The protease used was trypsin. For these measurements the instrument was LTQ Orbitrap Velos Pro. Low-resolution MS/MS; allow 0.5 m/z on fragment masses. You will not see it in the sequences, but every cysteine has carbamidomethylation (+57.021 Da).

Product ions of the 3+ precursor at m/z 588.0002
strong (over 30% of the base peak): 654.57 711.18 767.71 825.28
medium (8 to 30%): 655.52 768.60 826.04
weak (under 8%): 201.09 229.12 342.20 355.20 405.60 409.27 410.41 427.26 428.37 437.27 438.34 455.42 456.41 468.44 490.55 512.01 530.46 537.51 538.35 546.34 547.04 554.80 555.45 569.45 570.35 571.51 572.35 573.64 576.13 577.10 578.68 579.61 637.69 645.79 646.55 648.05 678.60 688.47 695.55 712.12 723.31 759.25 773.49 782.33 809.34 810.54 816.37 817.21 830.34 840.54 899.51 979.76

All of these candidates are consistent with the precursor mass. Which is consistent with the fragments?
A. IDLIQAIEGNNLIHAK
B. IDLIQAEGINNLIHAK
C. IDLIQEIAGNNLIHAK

B - IDLIQAEGINNLIHAK. Matched b and y fragment ions: 13 for A, 16 for B and 13 for C.

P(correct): 99%
Fragment ions: b2 229.12 | b3 342.20 | y3 355.20 | a4 427.26 | b4-H2O 437.27 | b4-H2O 13C 438.34 | b4 455.42 | b4 13C 456.41 | y14³⁺ 512.01 | y10²⁺ 554.80 | y12²⁺ 654.57 | y13²⁺ 711.18 | y14²⁺ 767.71 | y7 809.34 | y15²⁺ 825.28